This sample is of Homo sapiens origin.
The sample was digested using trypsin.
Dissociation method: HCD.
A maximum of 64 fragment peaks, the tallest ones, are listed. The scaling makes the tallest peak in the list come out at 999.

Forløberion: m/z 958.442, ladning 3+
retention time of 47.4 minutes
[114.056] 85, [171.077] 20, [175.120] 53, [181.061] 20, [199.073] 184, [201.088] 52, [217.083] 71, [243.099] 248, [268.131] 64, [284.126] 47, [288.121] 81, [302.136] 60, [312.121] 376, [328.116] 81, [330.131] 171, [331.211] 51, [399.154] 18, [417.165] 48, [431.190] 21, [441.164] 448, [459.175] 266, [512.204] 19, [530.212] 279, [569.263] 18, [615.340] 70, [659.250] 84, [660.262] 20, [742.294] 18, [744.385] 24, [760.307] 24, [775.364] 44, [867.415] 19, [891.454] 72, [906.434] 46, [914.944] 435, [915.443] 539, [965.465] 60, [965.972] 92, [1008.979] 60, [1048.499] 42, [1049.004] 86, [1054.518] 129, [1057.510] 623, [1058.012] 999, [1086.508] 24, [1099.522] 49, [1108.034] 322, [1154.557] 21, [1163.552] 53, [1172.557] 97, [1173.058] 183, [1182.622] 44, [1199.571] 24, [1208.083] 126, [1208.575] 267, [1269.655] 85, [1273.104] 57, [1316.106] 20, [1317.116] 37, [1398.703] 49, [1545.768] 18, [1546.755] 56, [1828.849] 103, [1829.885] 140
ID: [Acetyl]-AESEAETPSTPGEFESKYFEFHGVR
How sure: very strong, 99%
Modified residues: acetylation on the N-terminus; Formula: C128H181N31O45; Calculated monoisotopic mass: 2872.2828 Da; Protein's organism: Homo sapiens; Measured neutral mass: 2872.304 Da; Order not fixed by the main ion series: P11-E13, F21-H22, G23-V24
What each peak is:
- b1, 114.06
- y1, 175.12
- int ES-H2O, 199.07
- int EA, 201.09
- int ES, 217.08
- b2, 243.10
- int PGE, 284.13
- int SEA, 288.12
- a3, 302.14
- b3-H2O, 312.12
- b3, 330.13
- y3, 331.21
- int ESEA, 417.17
- b4-H2O, 441.16
- b4, 459.18
- b5-H2O, 512.20
- b5, 530.21
- int PSTPGE, 569.26
- y5, 615.34
- b6, 659.25
- b7-H2O, 742.29
- y6, 744.39
- b7, 760.31
- y7, 891.45
- y15-NH3(2+), 906.43
- y15(2+), 914.94
- y15(2+) iso1, 915.44
- y16(2+), 965.47
- y16(2+) iso1, 965.97
- y17(2+), 1008.98
- y18-H2O(2+), 1048.50
- y18-NH3(2+), 1049.00
- y8, 1054.52
- y18(2+), 1057.51
- y18(2+) iso1, 1058.01
- y19-NH3(2+), 1099.52
- y19(2+), 1108.03
- y20-H2O(2+), 1163.55
- y20(2+), 1172.56
- y20(2+) iso1, 1173.06
- y9, 1182.62
- y21-NH3(2+), 1199.57
- y21(2+), 1208.08
- y21(2+) iso1, 1208.58
- y10, 1269.66
- y23(2+), 1316.11
- y11, 1398.70
- y12, 1545.77